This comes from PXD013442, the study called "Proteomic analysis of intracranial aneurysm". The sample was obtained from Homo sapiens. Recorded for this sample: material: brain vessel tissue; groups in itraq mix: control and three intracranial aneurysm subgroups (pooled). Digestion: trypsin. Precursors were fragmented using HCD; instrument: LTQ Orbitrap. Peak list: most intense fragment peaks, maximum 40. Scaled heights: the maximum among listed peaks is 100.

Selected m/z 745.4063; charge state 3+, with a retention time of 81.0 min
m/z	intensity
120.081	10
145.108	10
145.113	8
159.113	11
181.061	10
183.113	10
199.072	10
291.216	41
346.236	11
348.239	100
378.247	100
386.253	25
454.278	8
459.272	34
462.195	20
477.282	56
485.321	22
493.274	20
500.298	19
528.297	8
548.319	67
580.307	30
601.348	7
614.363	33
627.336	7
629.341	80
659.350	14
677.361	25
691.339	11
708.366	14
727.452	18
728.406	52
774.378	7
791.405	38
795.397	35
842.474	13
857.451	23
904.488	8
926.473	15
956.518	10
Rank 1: [iTRAQ4plex]-LQVELDNVTGLLSQSDSK[iTRAQ4plex], near certain, 99%
PTMs: an iTRAQ 4-plex tag on the N-terminus and an iTRAQ 4-plex tag on K18; Chemical formula: C90[13C]6H164N24[15N]2O34; Monoisotopic mass: 2233.2045 Da; Error: -3.3 ppm; From protein: Myosin-9 (MYH9, P35579); Position in protein: 1278-1295; Protein's organism: Homo sapiens
Annotated peaks: y1 291.216, y2 378.247, y3 493.274, y4 580.307, y5 708.366, y6 795.397, b2 386.253, b3 485.321, b4 614.363, b5 727.452, b6 842.474, b7 956.518, y5-NH3 691.339